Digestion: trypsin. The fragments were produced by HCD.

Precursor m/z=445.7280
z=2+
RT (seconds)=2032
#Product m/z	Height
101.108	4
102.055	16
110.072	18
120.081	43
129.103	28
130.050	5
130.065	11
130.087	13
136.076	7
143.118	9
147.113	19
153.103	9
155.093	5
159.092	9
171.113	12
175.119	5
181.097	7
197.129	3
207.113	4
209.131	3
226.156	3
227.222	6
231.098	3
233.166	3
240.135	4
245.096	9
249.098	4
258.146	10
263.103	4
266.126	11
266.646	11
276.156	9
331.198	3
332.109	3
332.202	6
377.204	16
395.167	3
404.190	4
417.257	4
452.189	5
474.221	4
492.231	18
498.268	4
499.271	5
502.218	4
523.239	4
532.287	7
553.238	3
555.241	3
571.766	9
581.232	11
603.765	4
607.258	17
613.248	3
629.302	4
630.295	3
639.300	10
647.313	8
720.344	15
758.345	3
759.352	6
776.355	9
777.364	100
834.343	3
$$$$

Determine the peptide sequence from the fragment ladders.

At charge 2+, a precursor m/z of 445.7280 gives a neutral mass of 889.441 Da.

Stepping through the y ions from the C-terminus, beginning from water plus a proton (19.018):
y1 147.113: +128.095 = K
y2 276.156: +129.043 = E
y3 377.204: +101.048 = T
y4 492.231: +115.027 = D
y5 607.258: +115.027 = D
y6 720.344: +113.086 = L/I
y7 777.364: +57.020 = G
Last y ion to whole peptide (MH+): 113.08 = L/I

The peptide in the match is IGLDDTEK, at 889.439 Da by calculation. The masses do not tell L from I, so that choice is not read from the ladders.

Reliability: almost certain
Peak identities: 101.108 = K immonium, 102.055 = E immonium, 129.103 = y1-H2O, 130.087 = y1-NH3, 143.118 = a2, 147.113 = y1, 153.103 = b2-H2O, 171.113 = b2, 231.098 = TE internal, 258.146 = y2-H2O, 276.156 = y2, 332.109 = DDT internal, 377.204 = y3, 474.221 = y4-H2O, 492.231 = y4, 607.258 = y5, 720.344 = y6, 759.352 = y7-H2O, 777.364 = y7